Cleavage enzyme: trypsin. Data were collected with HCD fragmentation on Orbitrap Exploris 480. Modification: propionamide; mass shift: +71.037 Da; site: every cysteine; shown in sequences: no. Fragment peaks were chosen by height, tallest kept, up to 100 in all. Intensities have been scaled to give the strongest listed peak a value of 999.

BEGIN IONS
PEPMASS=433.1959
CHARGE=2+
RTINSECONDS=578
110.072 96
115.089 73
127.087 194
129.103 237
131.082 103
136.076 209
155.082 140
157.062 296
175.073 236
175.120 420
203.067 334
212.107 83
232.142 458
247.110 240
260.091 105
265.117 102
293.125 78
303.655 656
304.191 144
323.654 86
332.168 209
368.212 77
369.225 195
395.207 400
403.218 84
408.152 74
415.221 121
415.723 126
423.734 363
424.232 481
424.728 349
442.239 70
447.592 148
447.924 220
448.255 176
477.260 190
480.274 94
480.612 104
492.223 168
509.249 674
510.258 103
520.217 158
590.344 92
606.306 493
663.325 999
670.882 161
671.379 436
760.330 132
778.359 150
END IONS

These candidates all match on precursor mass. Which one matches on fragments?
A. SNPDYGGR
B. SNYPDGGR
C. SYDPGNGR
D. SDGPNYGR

Answer: D
b and y ion matches: 3 for A, 3 for B, 3 for C and 11 for D.

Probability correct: 0.99
Marked peaks: 127.09 [int. GP-CO], 136.08 [immonium Y], 155.08 [int. GP], 175.07 [a2], 175.12 [y1], 203.07 [b2], 212.11 [int. PN], 232.14 [y2], 260.09 [b3], 303.66 [y5^2+], 323.65 [y6-NH3^2+], 332.17 [y6^2+], 395.21 [y3], 492.22 [y4-NH3], 509.25 [y4], 606.31 [y5], 663.33 [y6], 760.33 [y7-H2O], 778.36 [y7]